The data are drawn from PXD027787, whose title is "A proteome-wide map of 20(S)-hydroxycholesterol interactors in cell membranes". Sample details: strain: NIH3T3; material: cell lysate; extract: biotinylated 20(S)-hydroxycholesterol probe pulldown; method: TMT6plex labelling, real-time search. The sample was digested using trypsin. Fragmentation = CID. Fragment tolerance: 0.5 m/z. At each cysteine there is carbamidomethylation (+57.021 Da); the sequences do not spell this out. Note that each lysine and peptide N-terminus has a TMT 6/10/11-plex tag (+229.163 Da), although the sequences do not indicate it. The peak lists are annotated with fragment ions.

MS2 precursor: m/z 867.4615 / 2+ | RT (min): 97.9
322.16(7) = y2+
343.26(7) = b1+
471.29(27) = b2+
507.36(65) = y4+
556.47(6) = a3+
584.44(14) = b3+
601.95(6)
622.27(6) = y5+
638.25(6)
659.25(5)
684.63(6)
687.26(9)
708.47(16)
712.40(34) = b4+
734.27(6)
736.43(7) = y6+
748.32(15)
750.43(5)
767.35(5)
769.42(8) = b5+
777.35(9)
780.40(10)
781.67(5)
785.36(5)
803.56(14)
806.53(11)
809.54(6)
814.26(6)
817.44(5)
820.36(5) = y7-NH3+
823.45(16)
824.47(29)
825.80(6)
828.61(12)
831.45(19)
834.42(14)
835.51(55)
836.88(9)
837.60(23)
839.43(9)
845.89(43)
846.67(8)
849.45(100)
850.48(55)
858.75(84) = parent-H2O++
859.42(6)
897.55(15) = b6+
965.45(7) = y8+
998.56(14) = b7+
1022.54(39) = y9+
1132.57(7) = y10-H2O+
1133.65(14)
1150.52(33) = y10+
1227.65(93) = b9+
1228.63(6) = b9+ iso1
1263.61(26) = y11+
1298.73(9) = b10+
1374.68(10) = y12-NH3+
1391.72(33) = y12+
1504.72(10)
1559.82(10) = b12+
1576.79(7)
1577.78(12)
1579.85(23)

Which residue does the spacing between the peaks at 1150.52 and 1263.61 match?
A residue mass of 113.08, that of leucine or isoleucine (L/I), matches the observed gap of 113.09.

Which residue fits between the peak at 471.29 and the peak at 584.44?
The distance between the peaks is 113.15, which fits the residue mass of leucine or isoleucine (L/I), 113.08.

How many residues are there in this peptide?
The peptide has 13 residues.

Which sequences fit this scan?
LQIQGQTNDANFR (99%)

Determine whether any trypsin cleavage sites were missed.
No.

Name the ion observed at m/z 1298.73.
m/z 1298.73, ion b10+, the first 10 residues (LQIQGQTNDA), charge 1+.

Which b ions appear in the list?
b1, b2, b3, b4, b5, b6, b7, b9, b10 and b12.